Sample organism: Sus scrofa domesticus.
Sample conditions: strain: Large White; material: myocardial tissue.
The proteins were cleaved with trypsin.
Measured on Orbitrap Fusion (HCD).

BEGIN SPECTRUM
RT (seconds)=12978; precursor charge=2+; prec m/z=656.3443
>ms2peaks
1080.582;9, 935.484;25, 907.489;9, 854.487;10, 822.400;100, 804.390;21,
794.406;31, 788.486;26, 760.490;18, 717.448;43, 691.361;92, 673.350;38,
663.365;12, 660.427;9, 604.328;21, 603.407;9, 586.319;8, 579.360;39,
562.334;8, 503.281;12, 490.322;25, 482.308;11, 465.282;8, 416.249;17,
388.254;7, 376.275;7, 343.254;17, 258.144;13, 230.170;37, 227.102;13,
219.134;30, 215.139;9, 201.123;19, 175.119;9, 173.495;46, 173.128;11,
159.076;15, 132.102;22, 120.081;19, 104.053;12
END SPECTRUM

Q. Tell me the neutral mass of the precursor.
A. 1310.674 Da, calculated as (m/z − 1.00728) × 2.

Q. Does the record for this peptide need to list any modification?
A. Yes, the peptide is modified: a TMT 6/10/11-plex tag on the N-terminus.

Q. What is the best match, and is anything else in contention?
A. (tmt)-WSTSMLTGSL - 99%

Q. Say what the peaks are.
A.
imm(M)	104.053
y_1	132.102
internal TG	159.076
y_2-H2O	201.123
internal LT	215.139
y_2	219.134
intact tag	230.170
y_3-H2O	258.144
a_1	388.254
b_1	416.249
b_2	503.281
b_3-H2O	586.319
b_3	604.328
a_4	663.365
b_4-H2O	673.350
b_4	691.361
a_5	794.406
b_5-H2O	804.390
b_5	822.400
a_6	907.489
b_6	935.484

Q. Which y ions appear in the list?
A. y1 and y2.

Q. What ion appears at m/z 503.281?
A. mz=503.281; ion=b_2; description=the first 2 residues (WS), charge 1+

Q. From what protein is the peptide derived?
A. Cytochrome c oxidase subunit 2 (COII, B9ZUV0), residues 222 to 231.